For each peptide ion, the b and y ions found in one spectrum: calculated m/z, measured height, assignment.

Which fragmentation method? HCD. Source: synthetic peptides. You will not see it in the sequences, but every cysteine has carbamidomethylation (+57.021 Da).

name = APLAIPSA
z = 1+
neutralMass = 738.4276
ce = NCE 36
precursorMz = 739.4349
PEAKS
169.097  156 = b2
177.087  38 = y2
274.140  240 = y3
282.181  1000 = b3
353.218  850 = b4
387.224  24 = y4
466.302  47 = b5

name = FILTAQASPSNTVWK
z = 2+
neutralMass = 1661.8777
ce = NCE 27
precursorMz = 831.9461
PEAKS
147.113  73 = y1
261.160  459 = b2
333.192  158 = y2
374.244  151 = b3
432.261  34 = y3
475.292  130 = b4
533.308  33 = y4
546.329  66 = b5
559.285  19 = y10++
594.804  19 = y11++
645.328  23 = y12++
674.387  52 = b6
701.870  92 = y13++
734.383  33 = y6
745.424  69 = b7
831.436  1000 = y7
918.468  478 = y8
989.505  458 = y9
1117.564  301 = y10
1188.601  280 = y11
1289.648  272 = y12
1402.733  117 = y13

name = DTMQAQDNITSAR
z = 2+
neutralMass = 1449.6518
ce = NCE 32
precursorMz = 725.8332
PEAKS
175.119  206 = y1
217.082  247 = b2
246.156  72 = y2
333.188  201 = y3
348.122  73 = b3
434.236  368 = y4
452.728  11 = y8++
476.181  77 = b4
488.246  5 = y9++
547.218  110 = b5
547.320  103 = y5
552.276  20 = y10++
617.796  22 = y11++
661.363  318 = y6
675.277  9 = b6
776.390  440 = y7
790.304  6 = b7
904.448  641 = y8
975.485  1000 = y9
1017.431  13 = b9
1103.544  279 = y10
1234.584  56 = y11